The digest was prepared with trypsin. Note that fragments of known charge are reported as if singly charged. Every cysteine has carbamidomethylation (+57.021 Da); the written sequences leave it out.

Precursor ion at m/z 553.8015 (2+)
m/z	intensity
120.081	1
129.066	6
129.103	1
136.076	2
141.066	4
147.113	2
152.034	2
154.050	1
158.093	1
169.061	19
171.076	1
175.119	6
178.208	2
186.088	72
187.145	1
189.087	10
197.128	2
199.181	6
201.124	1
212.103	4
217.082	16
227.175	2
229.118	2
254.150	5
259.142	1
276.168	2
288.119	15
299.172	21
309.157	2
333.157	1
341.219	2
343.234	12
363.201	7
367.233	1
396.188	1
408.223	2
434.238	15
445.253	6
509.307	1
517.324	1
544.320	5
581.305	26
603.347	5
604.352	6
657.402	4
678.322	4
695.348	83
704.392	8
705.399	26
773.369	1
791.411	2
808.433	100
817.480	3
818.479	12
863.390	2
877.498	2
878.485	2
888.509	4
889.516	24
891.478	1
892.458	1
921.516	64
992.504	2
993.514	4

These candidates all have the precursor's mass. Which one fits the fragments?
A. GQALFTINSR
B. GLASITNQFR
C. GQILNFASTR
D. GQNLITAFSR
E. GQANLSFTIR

Best fit: C
Number of matched b and y ions: 3 for A, 1 for B, 10 for C, 4 for D and 3 for E.

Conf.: confident, 99%
Peak annotations: y7 808.433; y6 695.348; b2 186.088; y8 921.516; y5 581.305; b3 299.172; b2-NH3 169.061; y4 434.238; int(ST) 189.087; y3 363.201; y1 175.119; int(IL-CO) 199.181; y6-NH3 678.322; y7-NH3 791.411; int(ILN) 341.219; int(IL) 227.175; y2 276.168; y2-NH3 259.142; a2 158.093; imm. F 120.081; int(NFA) 333.157; int(ST-H2O) 171.076